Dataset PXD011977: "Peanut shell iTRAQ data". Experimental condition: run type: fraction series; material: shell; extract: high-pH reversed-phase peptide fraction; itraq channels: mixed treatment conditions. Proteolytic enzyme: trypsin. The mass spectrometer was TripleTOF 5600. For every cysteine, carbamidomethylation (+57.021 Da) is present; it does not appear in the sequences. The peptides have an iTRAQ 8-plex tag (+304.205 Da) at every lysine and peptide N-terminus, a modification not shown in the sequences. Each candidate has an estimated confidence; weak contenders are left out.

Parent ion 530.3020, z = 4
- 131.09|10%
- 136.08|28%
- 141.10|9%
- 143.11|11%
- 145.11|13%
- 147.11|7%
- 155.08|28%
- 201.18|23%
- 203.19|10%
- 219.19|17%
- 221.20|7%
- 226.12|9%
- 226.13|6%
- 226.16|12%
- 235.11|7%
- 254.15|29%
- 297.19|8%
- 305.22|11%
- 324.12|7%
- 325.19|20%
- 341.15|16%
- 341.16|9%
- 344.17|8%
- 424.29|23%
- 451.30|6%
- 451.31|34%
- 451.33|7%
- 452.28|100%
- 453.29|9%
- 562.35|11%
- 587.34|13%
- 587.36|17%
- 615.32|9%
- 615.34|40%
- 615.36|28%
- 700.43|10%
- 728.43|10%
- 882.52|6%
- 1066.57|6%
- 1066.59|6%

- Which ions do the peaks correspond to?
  [(136.08, "Imm-Y"), (226.12, "int. PQ"), (226.16, "y1²⁺"), (424.29, "a1"), (451.31, "y1"), (452.28, "b1"), (562.35, "y2-NH3"), (587.34, "a2"), (615.34, "b2"), (700.43, "a3"), (728.43, "b3"), (882.52, "b5"), (1066.57, "y6")]

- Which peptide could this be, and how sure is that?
  - FYLPGVAPQDFQK [99%]